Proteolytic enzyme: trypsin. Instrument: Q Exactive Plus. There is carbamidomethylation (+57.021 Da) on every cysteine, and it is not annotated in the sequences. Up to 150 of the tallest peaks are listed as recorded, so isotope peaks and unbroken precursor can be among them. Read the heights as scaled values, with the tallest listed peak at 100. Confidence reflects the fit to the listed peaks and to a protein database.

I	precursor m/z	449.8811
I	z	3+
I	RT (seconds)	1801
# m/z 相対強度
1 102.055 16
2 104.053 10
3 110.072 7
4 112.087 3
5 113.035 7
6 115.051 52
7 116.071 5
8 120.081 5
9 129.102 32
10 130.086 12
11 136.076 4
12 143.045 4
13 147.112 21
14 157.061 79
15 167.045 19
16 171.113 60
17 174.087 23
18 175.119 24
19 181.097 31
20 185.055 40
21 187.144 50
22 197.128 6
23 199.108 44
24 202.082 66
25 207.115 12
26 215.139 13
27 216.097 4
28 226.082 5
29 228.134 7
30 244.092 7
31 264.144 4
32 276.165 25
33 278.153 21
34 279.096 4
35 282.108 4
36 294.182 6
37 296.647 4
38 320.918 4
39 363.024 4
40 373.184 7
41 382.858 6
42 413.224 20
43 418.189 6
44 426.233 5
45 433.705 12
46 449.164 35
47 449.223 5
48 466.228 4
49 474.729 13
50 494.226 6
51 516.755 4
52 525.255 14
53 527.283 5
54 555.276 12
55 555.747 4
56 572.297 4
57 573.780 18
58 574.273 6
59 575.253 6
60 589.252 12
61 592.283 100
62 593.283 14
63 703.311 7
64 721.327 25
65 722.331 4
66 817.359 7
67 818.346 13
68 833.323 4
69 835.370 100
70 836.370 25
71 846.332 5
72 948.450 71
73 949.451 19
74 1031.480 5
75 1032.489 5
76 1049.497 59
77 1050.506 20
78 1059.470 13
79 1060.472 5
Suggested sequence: unknown